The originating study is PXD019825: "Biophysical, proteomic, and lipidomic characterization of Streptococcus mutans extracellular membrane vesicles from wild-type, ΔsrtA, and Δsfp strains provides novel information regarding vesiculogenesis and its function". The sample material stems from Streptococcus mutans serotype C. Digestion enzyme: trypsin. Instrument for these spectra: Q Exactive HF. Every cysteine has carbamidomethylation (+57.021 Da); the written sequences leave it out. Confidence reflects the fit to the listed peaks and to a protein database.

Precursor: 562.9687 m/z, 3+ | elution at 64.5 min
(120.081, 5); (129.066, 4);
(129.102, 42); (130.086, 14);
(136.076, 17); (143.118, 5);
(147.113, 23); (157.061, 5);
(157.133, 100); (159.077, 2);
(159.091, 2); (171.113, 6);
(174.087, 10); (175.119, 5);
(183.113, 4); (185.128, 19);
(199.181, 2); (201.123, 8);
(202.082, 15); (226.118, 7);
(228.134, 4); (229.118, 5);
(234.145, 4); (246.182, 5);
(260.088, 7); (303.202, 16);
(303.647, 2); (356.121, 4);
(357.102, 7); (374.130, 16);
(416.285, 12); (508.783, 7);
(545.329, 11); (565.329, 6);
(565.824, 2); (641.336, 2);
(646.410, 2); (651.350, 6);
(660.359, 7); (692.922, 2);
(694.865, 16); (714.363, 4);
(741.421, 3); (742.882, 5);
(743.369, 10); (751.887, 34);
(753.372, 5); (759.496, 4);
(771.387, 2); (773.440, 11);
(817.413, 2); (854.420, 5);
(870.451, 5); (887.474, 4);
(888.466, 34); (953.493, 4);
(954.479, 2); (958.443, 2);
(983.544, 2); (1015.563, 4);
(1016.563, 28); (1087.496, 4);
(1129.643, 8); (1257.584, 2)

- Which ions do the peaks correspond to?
  y1: 147.113
y2: 246.182
y3: 303.202
y4: 416.285
y5: 545.329
y6: 660.359
y7: 773.440
y8: 888.466
y9: 1016.563
y9²⁺: 508.783
y10: 1129.643
y10²⁺: 565.329
y12²⁺: 651.350
y13²⁺: 694.865
y14²⁺: 751.887
b2: 185.128
y1-H2O: 129.102
y1-NH3: 130.086
y8-H2O: 870.451
y14-H2O²⁺: 742.882
y14-NH3²⁺: 743.369
a2: 157.133
internal-LG-CO: 143.118
internal-LG: 171.113
internal-NS-CO: 174.087
internal-DI-CO: 201.123
internal-NS: 202.082
internal-IN: 228.134
internal-DI: 229.118
internal-SGD: 260.088
internal-NSGD: 374.130

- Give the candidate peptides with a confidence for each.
  1. AINSGDIKDLN[+0.9840]ELGVK [99%]

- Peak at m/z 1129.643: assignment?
  mz=1129.643; ion=y10; description=the last 10 residues (IKDLNELGVK), charge 1+

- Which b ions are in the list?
  b2.

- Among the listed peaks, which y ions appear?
  y1, y2, y3, y4, y5, y6, y7, y8, y9, y10, y12, y13 and y14.